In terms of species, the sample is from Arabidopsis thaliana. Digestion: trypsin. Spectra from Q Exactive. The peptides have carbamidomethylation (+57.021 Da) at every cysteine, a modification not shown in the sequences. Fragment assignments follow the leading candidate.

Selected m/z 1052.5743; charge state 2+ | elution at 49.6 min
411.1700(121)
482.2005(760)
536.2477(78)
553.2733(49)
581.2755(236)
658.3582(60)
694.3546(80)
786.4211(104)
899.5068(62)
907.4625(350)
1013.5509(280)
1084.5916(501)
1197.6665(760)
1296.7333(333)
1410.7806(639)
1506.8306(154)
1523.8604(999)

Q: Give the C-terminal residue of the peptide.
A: Arginine (R).

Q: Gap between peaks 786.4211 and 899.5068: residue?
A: Gap: 113.0857 | Match: leucine or isoleucine (L/I) | Residue mass: 113.0841

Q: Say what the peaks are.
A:
658.36: y5
786.42: y6
899.51: y7
1013.55: y8
1084.59: y9
1197.67: y10
1296.73: y11
1410.78: y12
1523.86: y13
411.17: b4
482.20: b5
581.28: b6
694.35: b7
907.46: b9
1506.83: y13-NH3
553.27: a6

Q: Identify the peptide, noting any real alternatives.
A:
* (pyro)-QNANAVLNVIANLQQQNLR - 99%